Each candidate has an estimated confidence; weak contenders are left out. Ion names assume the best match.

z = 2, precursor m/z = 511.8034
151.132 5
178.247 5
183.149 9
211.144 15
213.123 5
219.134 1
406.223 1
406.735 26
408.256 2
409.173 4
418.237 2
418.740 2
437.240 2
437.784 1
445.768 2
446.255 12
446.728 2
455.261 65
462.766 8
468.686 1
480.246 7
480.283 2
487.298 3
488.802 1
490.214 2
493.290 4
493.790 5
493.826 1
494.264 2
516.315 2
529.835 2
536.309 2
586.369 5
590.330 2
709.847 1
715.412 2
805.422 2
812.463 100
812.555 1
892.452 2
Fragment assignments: 487.298: y4; 586.369: y5; 715.412: y6; 812.463: y7; 406.735: y7^2; 455.261: y8^2; 211.144: b2; 437.240: b4; 536.309: b5; 446.255: b8^2; 183.149: a2
Putative peptide: LPPEVRAQL
Confidence in the match: secure, 99%
Chemical formula: C46H79N13O13
Monoisotopic mass: 1021.5920 Da
Mass error: +0.2 ppm
Share of listed intensity explained: 75%
From protein: Disco-interacting protein 2 homolog B (DIP2B, Q9P265)
Protein positions: 16-24
Measured neutral mass: 1021.592 Da
Order not shown by the fragments: R6-Q8

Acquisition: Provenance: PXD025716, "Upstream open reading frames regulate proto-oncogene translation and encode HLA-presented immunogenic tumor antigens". Organism of origin: Homo sapiens. Protease treatment was omitted before the peptides were measured. Fragmentation method: CID.